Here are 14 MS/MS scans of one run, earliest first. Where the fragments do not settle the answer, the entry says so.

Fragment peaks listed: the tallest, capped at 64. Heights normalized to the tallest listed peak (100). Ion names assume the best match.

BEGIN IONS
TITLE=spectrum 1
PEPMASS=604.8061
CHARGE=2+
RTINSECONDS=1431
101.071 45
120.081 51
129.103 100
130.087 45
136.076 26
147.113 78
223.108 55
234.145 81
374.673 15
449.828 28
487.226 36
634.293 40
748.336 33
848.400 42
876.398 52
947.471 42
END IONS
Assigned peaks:
147.113 → y1
234.145 → y2
487.226 → b4
634.293 → b5
748.336 → b6
374.673 → b6^2
876.398 → b7
129.103 → y1-18
130.087 → y1-17
848.400 → a7
101.071 → Imm-Q
120.081 → Imm-F
Assignment: RDNTFNQVSK - 99%
Taxon: Equus caballus | Order not fixed by the main ion series: R1-T4

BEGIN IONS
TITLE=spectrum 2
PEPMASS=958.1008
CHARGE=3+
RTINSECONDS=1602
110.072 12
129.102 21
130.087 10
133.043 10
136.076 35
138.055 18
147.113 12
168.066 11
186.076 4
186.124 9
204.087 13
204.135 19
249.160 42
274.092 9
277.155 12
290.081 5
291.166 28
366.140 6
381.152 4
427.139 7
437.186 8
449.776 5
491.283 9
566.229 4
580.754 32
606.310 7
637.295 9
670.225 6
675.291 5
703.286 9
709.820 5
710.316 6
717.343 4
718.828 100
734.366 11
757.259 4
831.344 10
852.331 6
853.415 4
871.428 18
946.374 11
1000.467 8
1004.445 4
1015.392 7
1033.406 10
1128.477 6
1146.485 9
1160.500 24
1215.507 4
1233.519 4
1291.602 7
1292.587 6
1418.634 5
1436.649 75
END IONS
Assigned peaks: no assignments
Assignment: no reliable match

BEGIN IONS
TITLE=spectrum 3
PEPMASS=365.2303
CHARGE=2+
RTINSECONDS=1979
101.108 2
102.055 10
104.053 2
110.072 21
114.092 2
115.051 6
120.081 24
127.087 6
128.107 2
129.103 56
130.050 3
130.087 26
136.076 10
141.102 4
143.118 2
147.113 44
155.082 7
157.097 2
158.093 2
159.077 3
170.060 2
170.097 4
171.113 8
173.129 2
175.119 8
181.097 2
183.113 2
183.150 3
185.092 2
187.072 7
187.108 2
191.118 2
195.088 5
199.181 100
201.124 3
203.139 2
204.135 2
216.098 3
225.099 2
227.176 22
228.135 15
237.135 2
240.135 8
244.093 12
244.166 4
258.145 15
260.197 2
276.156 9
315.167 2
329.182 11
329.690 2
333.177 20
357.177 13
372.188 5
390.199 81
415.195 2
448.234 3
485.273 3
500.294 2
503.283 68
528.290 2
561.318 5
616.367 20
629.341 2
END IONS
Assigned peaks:
147.113 → y1
276.156 → y2
333.177 → y3
390.199 → y4
503.283 → y5
616.367 → y6
227.176 → b2
129.103 → y1-18
130.087 → y1-17
258.145 → y2-18
315.167 → y3-18
372.188 → y4-18
485.273 → y5-18
199.181 → a2
115.051 → internal-GG
143.118 → internal-IG-28
159.077 → internal-GE-28
171.113 → internal-IG
187.072 → internal-GE
228.135 → internal-IGG
244.093 → internal-GGE
357.177 → internal-IGGE
101.108 → Imm-K
102.055 → Imm-E
Assignment: LLIGGEK - 99%
Order not fixed by the main ion series: none

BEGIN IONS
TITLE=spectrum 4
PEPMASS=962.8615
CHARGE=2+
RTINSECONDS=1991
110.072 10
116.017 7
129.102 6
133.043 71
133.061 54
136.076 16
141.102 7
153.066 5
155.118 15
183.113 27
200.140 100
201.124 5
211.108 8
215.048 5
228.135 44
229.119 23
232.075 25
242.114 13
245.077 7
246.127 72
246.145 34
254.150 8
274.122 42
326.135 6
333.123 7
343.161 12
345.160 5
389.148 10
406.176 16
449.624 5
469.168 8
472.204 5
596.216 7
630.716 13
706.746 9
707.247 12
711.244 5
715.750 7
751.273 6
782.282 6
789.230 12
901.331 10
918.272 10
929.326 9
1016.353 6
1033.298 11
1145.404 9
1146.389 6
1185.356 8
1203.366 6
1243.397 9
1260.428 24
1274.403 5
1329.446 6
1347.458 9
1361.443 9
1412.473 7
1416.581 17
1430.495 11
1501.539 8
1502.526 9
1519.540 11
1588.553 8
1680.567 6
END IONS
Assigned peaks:
133.061 → y1
246.145 → y2
406.176 → y3
228.135 → b2
343.161 → b3
472.204 → b4
929.326 → b7
1016.353 → b8
1145.404 → b9
1260.428 → b10
630.716 → b10^2
1347.458 → b11
1519.540 → b13
229.119 → y2-17
389.148 → y3-17
1680.567 → y14-17
211.108 → b2-17
326.135 → b3-17
1243.397 → b10-17
1329.446 → b11-18
1430.495 → b12-18
715.750 → b12-18^2
1501.539 → b13-18
1502.526 → b13-17
751.273 → b13-18^2
200.140 → a2
901.331 → a7
232.075 → internal-AC[Carbamidomethyl]
245.077 → internal-DE
246.127 → internal-C[Carbamidomethyl]L-28
274.122 → internal-C[Carbamidomethyl]L
333.123 → internal-TAC[Carbamidomethyl]
345.160 → internal-AC[Carbamidomethyl]L
469.168 → internal-HSED
110.072 → Imm-H
133.043 → Imm-C(cam)
Assignment: NLDEC[Carbamidomethyl]C[Carbamidomethyl]HSEDSTAC[Carbamidomethyl]LN - 99%
Taxon: Equus caballus | Order not fixed by the main ion series: N1-L2, C5-H7, T12-A13

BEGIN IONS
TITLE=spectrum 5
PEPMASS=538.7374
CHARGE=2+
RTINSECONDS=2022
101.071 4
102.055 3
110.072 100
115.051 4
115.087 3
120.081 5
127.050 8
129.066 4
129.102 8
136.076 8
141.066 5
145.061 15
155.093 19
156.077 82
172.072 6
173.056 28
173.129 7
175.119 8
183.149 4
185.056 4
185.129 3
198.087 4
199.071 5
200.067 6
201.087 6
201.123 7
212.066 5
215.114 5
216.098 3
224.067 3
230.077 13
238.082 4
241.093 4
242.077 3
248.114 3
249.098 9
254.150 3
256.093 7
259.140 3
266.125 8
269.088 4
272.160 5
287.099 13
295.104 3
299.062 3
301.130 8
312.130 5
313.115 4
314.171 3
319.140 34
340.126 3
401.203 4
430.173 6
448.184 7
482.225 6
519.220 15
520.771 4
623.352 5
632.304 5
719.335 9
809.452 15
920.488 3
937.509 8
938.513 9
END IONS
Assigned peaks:
156.077 → y1
319.140 → y2
448.184 → y3
519.220 → y4
632.304 → y5
719.335 → y6
173.056 → b2
230.077 → b3
287.099 → b4
301.130 → y2-18
430.173 → y3-18
212.066 → b3-18
269.088 → b4-18
340.126 → b5-18
145.061 → a2
101.071 → internal-GA-28
115.051 → internal-GG
129.066 → internal-GA
172.072 → internal-GGG
173.129 → internal-SL-28
185.129 → internal-LA
198.087 → internal-GAS-18
201.087 → internal-AE
201.123 → internal-SL
216.098 → internal-GAS
254.150 → internal-ASL-18
272.160 → internal-ASL
314.171 → internal-LAE
401.203 → internal-SLAE
102.055 → Imm-E
110.072 → Imm-H
136.076 → Imm-Y
Assignment: DGGGASLAEYH - 99%
Taxon: Equus caballus | Order not fixed by the main ion series: D1-G2

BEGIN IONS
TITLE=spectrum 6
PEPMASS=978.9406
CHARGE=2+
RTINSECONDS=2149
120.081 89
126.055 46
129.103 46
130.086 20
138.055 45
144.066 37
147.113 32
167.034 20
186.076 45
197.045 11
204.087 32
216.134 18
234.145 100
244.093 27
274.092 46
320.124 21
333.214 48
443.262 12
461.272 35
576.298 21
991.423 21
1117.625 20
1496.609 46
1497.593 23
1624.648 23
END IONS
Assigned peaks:
147.113 → y1
234.145 → y2
333.214 → y3
461.272 → y4
576.298 → y5
320.124 → b3
1496.609 → b14
129.103 → y1-18
130.086 → y1-17
216.134 → y2-18
443.262 → y4-18
244.093 → internal-N[Deamidated]Q
120.081 → Imm-F
Assignment: GDFADAGNRDNTFN[Deamidated]QVSK - 90%
Taxon: Equus caballus | Order not fixed by the main ion series: G1-F3, A4-F13

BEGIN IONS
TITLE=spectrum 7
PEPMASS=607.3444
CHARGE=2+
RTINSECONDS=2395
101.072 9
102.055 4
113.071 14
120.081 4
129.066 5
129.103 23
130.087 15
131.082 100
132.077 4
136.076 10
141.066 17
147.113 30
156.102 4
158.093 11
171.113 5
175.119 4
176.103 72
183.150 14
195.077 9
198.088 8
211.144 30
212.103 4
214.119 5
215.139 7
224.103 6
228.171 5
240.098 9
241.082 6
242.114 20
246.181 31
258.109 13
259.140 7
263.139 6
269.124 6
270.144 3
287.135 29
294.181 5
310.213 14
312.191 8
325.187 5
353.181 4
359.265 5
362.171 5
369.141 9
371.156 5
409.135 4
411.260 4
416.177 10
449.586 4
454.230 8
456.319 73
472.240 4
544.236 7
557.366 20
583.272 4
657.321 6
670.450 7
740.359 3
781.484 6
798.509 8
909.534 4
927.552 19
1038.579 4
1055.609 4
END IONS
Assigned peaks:
147.113 → y1
246.181 → y2
359.265 → y3
456.319 → y4
557.366 → y5
670.450 → y6
798.509 → y7
927.552 → y8
1055.609 → y9
287.135 → b2
416.177 → b3
544.236 → b4
657.321 → b5
129.103 → y1-18
130.087 → y1-17
228.171 → y2-18
781.484 → y7-17
909.534 → y8-18
1038.579 → y9-17
269.124 → b2-18
740.359 → b6-18
131.082 → a1
259.140 → a2
183.150 → internal-PL-28
211.144 → internal-PL
215.139 → internal-LT
240.098 → internal-QE-18
258.109 → internal-QE
294.181 → internal-LTP-18
310.213 → internal-PLV
312.191 → internal-LTP
411.260 → internal-TPLV
472.240 → internal-EQLT
101.072 → Imm-Q
102.055 → Imm-E
Assignment: [Carbamidomethyl]-TQEQLTPLVK - 90%
Taxon: Equus caballus | Order not fixed by the main ion series: none

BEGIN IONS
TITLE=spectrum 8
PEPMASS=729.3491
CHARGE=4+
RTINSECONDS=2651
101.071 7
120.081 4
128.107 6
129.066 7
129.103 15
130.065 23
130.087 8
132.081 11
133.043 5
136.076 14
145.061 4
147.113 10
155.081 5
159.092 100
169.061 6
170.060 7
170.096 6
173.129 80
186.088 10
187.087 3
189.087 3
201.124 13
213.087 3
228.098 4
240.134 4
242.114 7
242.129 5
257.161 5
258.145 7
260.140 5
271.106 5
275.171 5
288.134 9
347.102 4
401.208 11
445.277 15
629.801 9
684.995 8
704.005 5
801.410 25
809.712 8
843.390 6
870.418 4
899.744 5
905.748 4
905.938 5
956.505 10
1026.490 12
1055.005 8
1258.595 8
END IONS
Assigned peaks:
147.113 → y1
275.171 → y2
445.277 → y4
801.410 → y8
401.208 → y8^2
1258.595 → y13
629.801 → y13^2
870.418 → y17^2
1026.490 → y21^2
1055.005 → y22^2
809.712 → y26^3
843.390 → y27^3
201.124 → b2
129.103 → y1-18
130.087 → y1-17
257.161 → y2-18
258.145 → y2-17
173.129 → a2
145.061 → internal-SG
155.081 → internal-GP
189.087 → internal-TS
242.114 → internal-SGP
260.140 → internal-WT-28
288.134 → internal-WT
101.071 → Imm-Q
159.092 → Imm-W
Assignment: SIWTSGSSGPGSASTRHPGSSEPGSDGLQK - 90%
Order not fixed by the main ion series: S1-I2, S5-S8, P10-A13, S14-H17, P18-E22, P23-D26, G27-L28

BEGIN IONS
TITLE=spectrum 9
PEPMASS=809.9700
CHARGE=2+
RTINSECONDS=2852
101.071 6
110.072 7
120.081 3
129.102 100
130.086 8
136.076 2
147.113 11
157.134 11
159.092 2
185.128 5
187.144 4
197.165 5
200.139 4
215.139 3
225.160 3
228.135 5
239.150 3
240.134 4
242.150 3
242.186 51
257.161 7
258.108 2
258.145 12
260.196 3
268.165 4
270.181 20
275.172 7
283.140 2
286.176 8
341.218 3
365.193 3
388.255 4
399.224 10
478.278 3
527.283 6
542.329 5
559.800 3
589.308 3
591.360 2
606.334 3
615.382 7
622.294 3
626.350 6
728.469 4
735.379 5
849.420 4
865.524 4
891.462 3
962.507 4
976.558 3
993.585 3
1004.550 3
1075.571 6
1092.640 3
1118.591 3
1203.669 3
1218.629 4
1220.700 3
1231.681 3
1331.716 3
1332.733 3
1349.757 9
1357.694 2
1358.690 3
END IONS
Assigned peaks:
147.113 → y1
275.172 → y2
388.255 → y3
615.382 → y5
728.469 → y6
865.524 → y7
993.585 → y8
1092.640 → y9
1220.700 → y10
1349.757 → y11
270.181 → b2
399.224 → b3
527.283 → b4
626.350 → b5
891.462 → b7
1004.550 → b8
1118.591 → b9
559.800 → b9^2
1231.681 → b10
130.086 → y1-17
257.161 → y2-18
258.145 → y2-17
976.558 → y8-17
1203.669 → y10-17
1332.733 → y11-17
129.102 → a1
242.186 → a2
200.139 → internal-QV-28
228.135 → internal-QV
242.150 → internal-LQ
258.108 → internal-EQ
341.218 → internal-INL
365.193 → internal-VQH
478.278 → internal-VQHI
101.071 → Imm-Q
110.072 → Imm-H
Assignment: [Carbamidomethyl]-VIEQVQHINLLQK - 70%

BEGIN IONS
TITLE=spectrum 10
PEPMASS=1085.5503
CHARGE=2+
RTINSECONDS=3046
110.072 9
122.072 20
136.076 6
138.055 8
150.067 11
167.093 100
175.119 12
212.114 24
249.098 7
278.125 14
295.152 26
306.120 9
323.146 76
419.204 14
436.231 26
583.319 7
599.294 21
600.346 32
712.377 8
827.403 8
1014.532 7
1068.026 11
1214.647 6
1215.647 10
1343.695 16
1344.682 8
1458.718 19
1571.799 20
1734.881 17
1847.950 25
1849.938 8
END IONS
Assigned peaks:
175.119 → y1
600.346 → y5
1014.532 → y9
1214.647 → y11
1343.695 → y12
1458.718 → y13
1571.799 → y14
1847.950 → y16
323.146 → b2
436.231 → b3
599.294 → b4
712.377 → b5
827.403 → b6
583.319 → y5-17
306.120 → b2-17
419.204 → b3-17
167.093 → a1
295.152 → a2
110.072 → Imm-H
136.076 → Imm-Y
Assignment: [Carbamidomethyl]-HQLYIDETVNSNVPTNIR - 65%; alternatively H[Carbamidomethyl]QLYIDETVNSNVPTNIR - 10%

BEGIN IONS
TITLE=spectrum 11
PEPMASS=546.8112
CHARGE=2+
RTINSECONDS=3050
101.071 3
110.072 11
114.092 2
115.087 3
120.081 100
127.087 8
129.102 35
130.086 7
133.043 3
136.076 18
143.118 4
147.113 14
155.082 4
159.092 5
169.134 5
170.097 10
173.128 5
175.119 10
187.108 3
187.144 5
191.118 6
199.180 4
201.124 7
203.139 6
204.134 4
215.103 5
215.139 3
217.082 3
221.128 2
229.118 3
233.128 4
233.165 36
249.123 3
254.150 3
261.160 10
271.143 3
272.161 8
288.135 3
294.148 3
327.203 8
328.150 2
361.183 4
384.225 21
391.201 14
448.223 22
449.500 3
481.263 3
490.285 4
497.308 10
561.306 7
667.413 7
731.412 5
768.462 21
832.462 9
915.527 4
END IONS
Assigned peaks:
147.113 → y1
294.148 → y2
391.201 → y3
448.223 → y4
561.306 → y5
731.412 → y7
832.462 → y8
261.160 → b2
129.102 → y1-18
130.086 → y1-17
327.203 → y3-64
384.225 → y4-64
497.308 → y5-64
667.413 → y7-64
768.462 → y8-64
915.527 → y9-64
481.263 → y9-18^2
233.165 → a2
127.087 → internal-GP-28
155.082 → internal-GP
221.128 → internal-FT-28
249.123 → internal-FT
254.150 → internal-TGL-18
272.161 → internal-TGL
120.081 → Imm-F
Assignment: IFTGLIGPM[Oxidation]K - 90%; alternatively IFTGLIGP[Oxidation]MK - 10%
Taxon: Equus caballus | Order not fixed by the main ion series: I1-F2, G4-L5

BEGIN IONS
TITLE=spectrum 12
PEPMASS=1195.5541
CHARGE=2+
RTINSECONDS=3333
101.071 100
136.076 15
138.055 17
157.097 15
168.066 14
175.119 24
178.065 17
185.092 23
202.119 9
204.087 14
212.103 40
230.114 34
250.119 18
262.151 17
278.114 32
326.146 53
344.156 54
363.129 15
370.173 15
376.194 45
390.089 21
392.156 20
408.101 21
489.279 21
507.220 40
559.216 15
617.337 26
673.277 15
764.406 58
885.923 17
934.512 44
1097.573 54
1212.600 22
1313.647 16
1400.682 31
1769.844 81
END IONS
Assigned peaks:
175.119 → y1
262.151 → y2
376.194 → y3
489.279 → y4
617.337 → y5
764.406 → y6
934.512 → y8
1097.573 → y9
1212.600 → y10
1313.647 → y11
1400.682 → y12
1769.844 → y16
230.114 → b2
344.156 → b3
507.220 → b4
212.103 → b2-18
326.146 → b3-18
101.071 → a1
202.119 → a2
250.119 → internal-NY-28
278.114 → internal-NY
370.173 → internal-PGSQ
392.156 → internal-NYN
136.076 → Imm-Y
Assignment: [Carbamidomethyl]-ATNYNPGSQSTDYGIFQINSR - 75%

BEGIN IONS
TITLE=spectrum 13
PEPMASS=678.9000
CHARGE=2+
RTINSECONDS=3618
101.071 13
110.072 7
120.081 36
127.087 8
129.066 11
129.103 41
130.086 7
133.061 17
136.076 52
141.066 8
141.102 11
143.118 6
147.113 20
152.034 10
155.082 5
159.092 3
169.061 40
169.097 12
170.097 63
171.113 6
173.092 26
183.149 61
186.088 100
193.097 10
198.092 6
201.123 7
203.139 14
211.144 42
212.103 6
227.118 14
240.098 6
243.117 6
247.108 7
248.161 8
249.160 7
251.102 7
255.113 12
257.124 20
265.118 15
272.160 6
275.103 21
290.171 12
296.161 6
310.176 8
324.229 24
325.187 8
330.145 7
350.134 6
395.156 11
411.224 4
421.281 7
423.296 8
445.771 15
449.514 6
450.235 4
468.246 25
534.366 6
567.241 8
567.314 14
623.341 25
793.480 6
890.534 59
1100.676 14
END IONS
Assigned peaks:
147.113 → y1
248.161 → y2
411.224 → y3
468.246 → y4
567.314 → y5
793.480 → y7
890.534 → y8
445.771 → y8^2
1100.676 → y10
186.088 → b2
257.124 → b3
129.103 → y1-18
130.086 → y1-17
169.061 → b2-17
240.098 → b3-17
450.235 → b5-17
324.229 → internal-LPL
421.281 → internal-PLPL
423.296 → internal-PLLV
534.366 → internal-PLPLL
101.071 → Imm-Q
136.076 → Imm-Y
Assignment: GQAPLPLLVGYTK - 99%
Taxon: Equus caballus | Order not fixed by the main ion series: G1-Q2, P4-L5

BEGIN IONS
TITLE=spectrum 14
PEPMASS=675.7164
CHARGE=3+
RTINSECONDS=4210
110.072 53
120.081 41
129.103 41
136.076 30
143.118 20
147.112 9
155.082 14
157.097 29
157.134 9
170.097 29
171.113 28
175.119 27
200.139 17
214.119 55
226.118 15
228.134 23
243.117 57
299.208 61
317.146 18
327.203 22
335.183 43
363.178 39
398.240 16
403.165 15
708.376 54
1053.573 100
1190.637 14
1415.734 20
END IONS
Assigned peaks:
175.119 → y1
1053.573 → y9
1190.637 → y10
1415.734 → y13
708.376 → y13^2
157.097 → b2
214.119 → b3
327.203 → b4
129.103 → a2
299.208 → a4
143.118 → internal-GL-28
155.082 → internal-PG
171.113 → internal-GL
226.118 → internal-PGA
228.134 → internal-GGL
363.178 → internal-PGAH
110.072 → Imm-H
136.076 → Imm-Y
Assignment: VGGLVALPGAHPYIAALYSR - 90%
Taxon: Equus caballus | Order not fixed by the main ion series: V1-G2, V5-L7, P8-A10, P12-S19

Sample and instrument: Organism(s): Equus caballus. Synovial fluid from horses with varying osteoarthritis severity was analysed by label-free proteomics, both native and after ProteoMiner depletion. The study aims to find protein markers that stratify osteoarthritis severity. Experimental condition: material: synovial fluid; extract: ProteoMiner depleted. The sample was digested using trypsin. The measurements were made on Q Exactive.